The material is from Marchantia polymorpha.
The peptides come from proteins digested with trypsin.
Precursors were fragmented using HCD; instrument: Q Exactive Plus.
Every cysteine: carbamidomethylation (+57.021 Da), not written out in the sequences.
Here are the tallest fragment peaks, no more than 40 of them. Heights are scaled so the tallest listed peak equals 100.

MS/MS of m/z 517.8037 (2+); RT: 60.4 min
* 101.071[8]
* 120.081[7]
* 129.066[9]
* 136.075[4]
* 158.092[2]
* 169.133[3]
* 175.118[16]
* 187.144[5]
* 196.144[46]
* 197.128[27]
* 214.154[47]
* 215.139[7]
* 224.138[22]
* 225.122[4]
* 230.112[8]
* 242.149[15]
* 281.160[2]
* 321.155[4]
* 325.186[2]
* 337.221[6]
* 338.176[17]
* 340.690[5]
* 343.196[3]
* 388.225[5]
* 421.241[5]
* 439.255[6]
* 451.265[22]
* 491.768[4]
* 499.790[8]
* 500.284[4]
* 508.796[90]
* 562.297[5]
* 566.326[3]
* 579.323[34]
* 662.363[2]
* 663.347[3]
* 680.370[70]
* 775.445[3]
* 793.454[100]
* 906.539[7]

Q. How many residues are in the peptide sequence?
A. It contains 8 residues.

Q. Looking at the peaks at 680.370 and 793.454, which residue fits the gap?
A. That is a gap of 113.084, so it matches leucine or isoleucine (L/I) (residue mass 113.084).

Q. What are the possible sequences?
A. {"QILTQIYR": "99%"}

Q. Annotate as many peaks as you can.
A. {"793.454": "y6", "508.796": "parent-H2O++", "680.370": "y5", "214.154": "a2", "579.323": "y4", "197.128": "internal-LT-H2O", "451.265": "y3", "224.138": "b2-H2O", "175.118": "y1", "242.149": "b2", "230.112": "internal-TQ", "101.071": "a1", "906.539": "y7", "215.139": "internal-LT", "337.221": "b3-H2O", "439.255": "b4-NH3", "562.297": "y4-NH3", "388.225": "y6-H2O++", "187.144": "internal-LT-CO", "340.690": "y5++", "136.075": "immonium Y", "225.122": "b2-NH3", "321.155": "y2-NH3", "343.196": "internal-LTQ", "775.445": "y6-H2O", "663.347": "y5-NH3", "566.326": "b5-H2O", "662.363": "y5-H2O", "325.186": "internal-LTQ-H2O", "158.092": "y1-NH3"}

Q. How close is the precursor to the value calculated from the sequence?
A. Taking 517.8033 as the calculated m/z, the error equals +0.8 ppm.

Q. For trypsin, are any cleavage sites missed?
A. The peptide contains none.